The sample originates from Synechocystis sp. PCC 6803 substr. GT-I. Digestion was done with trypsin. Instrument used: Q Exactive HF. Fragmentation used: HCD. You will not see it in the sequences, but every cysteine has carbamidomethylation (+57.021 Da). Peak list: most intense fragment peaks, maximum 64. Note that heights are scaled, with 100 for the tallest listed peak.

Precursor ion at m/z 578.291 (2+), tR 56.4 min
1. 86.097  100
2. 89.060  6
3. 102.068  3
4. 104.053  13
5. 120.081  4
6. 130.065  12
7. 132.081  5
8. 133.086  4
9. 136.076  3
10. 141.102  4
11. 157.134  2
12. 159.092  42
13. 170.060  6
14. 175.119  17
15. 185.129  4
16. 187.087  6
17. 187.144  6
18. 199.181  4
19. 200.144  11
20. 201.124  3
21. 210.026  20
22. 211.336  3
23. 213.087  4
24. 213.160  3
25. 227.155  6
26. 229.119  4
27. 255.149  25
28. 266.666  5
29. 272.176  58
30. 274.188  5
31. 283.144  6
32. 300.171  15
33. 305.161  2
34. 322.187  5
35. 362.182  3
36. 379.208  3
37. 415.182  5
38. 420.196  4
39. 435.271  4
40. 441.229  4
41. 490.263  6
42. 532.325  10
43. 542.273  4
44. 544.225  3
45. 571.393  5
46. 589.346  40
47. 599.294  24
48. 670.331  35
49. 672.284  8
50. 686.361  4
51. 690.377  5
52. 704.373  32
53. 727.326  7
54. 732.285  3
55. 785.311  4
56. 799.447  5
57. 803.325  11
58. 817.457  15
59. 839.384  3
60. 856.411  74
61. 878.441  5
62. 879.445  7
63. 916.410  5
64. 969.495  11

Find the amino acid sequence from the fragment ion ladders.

For precursor m/z 578.291 and charge 2+: neutral mass 1154.567 Da.

From the C-terminus, the y series, with water plus one proton (19.018) as its origin:
y1 175.119: +156.101 = R
y2 322.187: +147.068 = F
y3 379.208: +57.021 = G
y4 542.273: +163.065 = Y
y5 599.294: +57.021 = G
y6 670.331: +71.037 = A
y7 856.411: +186.080 = W
y8 969.495: +113.084 = L/I
Interval from the last y ion to the full peptide (MH+): 186.08 = W

The matching sequence is WLWAGYGFR, which has a calculated mass of 1154.566 Da. Caveat: nothing in these steps tells L from I.

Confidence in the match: very strong
Matched peaks:
* 86.097 = imm L/I
* 120.081 = imm F
* 136.076 = imm Y
* 159.092 = imm W
* 175.119 = y_1
* 272.176 = a_2
* 300.171 = b_2
* 305.161 = y_2-NH3
* 322.187 = y_2
* 362.182 = y_3-NH3
* 379.208 = y_3
* 420.196 = y_7-NH3(2+)
* 542.273 = y_4
* 599.294 = y_5
* 670.331 = y_6
* 839.384 = y_7-NH3
* 856.411 = y_7
* 969.495 = y_8